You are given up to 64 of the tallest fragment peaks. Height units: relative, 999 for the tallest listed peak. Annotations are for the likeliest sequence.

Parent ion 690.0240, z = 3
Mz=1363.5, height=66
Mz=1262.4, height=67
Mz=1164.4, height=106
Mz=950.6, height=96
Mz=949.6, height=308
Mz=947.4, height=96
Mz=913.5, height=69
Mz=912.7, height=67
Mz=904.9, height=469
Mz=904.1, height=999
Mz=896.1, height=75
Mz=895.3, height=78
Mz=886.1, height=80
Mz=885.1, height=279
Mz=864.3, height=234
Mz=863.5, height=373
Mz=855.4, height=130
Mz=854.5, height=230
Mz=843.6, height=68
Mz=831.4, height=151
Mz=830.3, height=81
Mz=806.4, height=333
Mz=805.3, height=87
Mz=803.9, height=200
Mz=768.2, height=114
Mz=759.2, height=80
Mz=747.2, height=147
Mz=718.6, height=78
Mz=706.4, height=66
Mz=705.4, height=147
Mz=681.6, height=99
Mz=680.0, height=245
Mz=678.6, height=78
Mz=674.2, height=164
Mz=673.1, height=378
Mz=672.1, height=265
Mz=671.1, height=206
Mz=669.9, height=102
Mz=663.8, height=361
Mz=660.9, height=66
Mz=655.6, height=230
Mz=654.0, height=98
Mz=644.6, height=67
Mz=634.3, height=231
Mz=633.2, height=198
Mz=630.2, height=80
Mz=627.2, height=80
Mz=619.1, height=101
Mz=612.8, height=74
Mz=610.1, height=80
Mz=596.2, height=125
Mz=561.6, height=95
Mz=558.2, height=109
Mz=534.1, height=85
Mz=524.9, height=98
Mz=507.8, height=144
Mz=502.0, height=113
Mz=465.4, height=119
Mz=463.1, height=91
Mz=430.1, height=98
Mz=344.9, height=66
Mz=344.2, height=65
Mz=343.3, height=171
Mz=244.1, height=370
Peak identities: 244.1: y2, 343.3: y3, 430.1: y4, 558.2: y5, 705.4: y6, 806.4: y7, 561.6: y10++, 718.6: y13++, 768.2: y14++, 803.9: y15++, 885.1: y16++, 949.6: y17++, 463.1: b4, 534.1: b5, 633.2: b6, 947.4: b9, 524.9: b10++, 1363.5: b13, 863.5: b16++, 465.4: b9-H2O++, 854.5: b16-H2O++, 904.1: b17-H2O++, 747.2: b7 or b14-H2O++, 706.4: y6 iso1
Proposed peptides:
* GIEYAVNSITDVTFQSVPK [secure]
Modifications: none
Chemical formula: C93H146N22O31
Calculated mass: 2067.0524 Da
Share of listed intensity explained: 47%
Bonds covered: 13 of 18
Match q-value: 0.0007
Protein match: Uncharacterized protein (A0A220K8M7)
Position in protein: 221-239
Observed mass: 2067.050 Da
Order not fixed by the main ion series: G1-I2, N7-I9, D11-V12, P18-K19

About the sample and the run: Derived from Pieris rapae rapae. Recorded for this sample: health: wild-caught adult male. Protein digestion was performed with trypsin. Peptides were fragmented with CID and the spectra were recorded on Orbitrap Fusion Lumos. Fragment masses are of low resolution, good to about 0.5 m/z.